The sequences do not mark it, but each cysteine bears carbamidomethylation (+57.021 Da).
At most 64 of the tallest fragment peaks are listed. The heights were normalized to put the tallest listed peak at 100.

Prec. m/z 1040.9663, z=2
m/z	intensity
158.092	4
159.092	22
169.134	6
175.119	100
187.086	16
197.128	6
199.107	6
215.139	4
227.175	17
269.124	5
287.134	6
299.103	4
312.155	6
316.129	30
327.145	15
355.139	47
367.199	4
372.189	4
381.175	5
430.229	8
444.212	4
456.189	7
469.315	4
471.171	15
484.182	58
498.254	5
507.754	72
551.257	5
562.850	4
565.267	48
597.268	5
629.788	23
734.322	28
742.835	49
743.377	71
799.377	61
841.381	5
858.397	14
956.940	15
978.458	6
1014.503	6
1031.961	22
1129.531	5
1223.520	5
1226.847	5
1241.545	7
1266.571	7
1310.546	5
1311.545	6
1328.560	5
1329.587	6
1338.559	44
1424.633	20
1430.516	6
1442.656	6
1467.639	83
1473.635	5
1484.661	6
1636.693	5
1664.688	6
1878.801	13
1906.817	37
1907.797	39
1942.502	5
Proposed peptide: [-17.0265]-QGWEIPEEDRDYYLER
Reliability: confident, 99%
Mods: cyclisation to pyroglutamate on the N-terminus; Mass error: +0.3 ppm
Ions assigned:
158.092	4	y1-NH3
159.092	22	immonium W
169.134	6	unknown
175.119	100	y1
187.086	16	unknown
197.128	6	unknown
199.107	6	unknown
215.139	4	unknown
227.175	17	unknown
269.124	5	unknown
287.134	6	y2-NH3
299.103	4	unknown
312.155	6	unknown
316.129	30	internal-WE
327.145	15	a3
355.139	47	b3
367.199	4	unknown
372.189	4	unknown
381.175	5	unknown
430.229	8	unknown
444.212	4	unknown
456.189	7	a4
469.315	4	unknown
471.171	15	internal-PEED
484.182	58	b4
498.254	5	unknown
507.754	72	unknown
551.257	5	unknown
562.850	4	unknown
565.267	48	y8++
597.268	5	b5
629.788	23	y9++
734.322	28	y11-NH3++
742.835	49	y11++
743.377	71	y5
799.377	61	y12++
841.381	5	unknown
858.397	14	y6
956.940	15	y14++
978.458	6	unknown
1014.503	6	y7
1031.961	22	precursor-H2O++
1129.531	5	y8
1223.520	5	unknown
1226.847	5	unknown
1241.545	7	y9-NH3
1266.571	7	unknown
1310.546	5	unknown
1311.545	6	unknown
1328.560	5	unknown
1329.587	6	unknown
1338.559	44	b11
1424.633	20	unknown
1430.516	6	unknown
1442.656	6	unknown
1467.639	83	y11-NH3
1473.635	5	unknown
1484.661	6	y11
1636.693	5	a13
1664.688	6	b13
1878.801	13	unknown
1906.817	37	b15
1907.797	39	unknown
1942.502	5	unknown

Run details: The proteins had been digested by trypsin. Instrument used: Q Exactive HF.